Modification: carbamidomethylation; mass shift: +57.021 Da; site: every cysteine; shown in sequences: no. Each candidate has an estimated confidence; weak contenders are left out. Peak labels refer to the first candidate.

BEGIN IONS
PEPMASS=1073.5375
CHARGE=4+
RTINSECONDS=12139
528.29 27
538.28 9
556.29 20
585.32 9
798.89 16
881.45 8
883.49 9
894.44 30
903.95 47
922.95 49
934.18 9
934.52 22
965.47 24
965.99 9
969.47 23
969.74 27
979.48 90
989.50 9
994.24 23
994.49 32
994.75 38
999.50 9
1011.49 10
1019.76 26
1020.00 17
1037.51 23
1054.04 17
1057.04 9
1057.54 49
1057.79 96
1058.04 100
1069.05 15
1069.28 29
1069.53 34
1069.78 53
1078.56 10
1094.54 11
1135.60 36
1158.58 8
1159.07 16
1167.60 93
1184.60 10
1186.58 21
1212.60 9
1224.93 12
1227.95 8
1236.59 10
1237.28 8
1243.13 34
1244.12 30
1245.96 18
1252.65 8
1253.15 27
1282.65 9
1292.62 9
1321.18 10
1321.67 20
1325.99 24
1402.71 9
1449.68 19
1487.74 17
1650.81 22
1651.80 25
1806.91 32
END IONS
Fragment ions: 585.32 (y5), 883.49 (y8 +NIA), 1449.68 (y13), 798.89 (y14 2+ +F), 1806.91 (y16 +PL), 903.95 (y16 2+), 1167.60 (y21 2+), 1252.65 (y23 2+ +GI), 1321.18 (y24 2+ +H), 1402.71 (y25 2+ +Y), 1245.96 (y35 3+), 994.24 (y37 4+ +TH), 556.29 (b5), 1011.49 (b11), 1487.74 (b15), 1650.81 (b16 +Y), 894.44 (b17 2+ +H), 922.95 (b18 2+ +G), 979.48 (b19 2+ +I), 1186.58 (b23 2+), 1243.13 (b24 2+ +I), 1212.60 (b34 3+), 1135.60 (y21-CH4SO 2+), 1158.58 (y21-H2O 2+), 1159.07 (y21-NH3 2+), 1244.12 (y23-NH3 2+), 538.28 (b5-H2O), 1282.65 (b25-H2O 2+), 1057.54 (precursor-CH4SO 4+), 1069.05 (precursor-H2O 4+), 1069.28 (precursor-NH3 4+), 528.29 (int. PM[+15.9949]IGI), 994.49 (y37 4+ M+1), 994.75 (y37 4+ M+2), 1057.79 (precursor-CH4SO 4+ M+1), 1058.04 (precursor-CH4SO 4+ M+2), 1069.53 (precursor-NH3 4+ M+1), 1069.78 (precursor-NH3 4+ M+2), 1321.67 (y24 2+ M+1)
Candidate sequences: {"AFVTHGGANGVYEAIYHGIPM[+15.9949]IGIPLFGEQHDNIAHMVAK": "90%"}
Explained intensity: 76%
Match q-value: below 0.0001
Precursor neutral mass: 4290.121 Da

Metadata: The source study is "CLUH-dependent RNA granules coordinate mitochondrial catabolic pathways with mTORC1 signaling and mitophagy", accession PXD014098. The sample was prepared from Mus musculus. Sample details: material: primary hepatocytes; genotype: liver-specific Cluh knockout. The proteins were cleaved with trypsin. These are HCD spectra acquired on Q Exactive.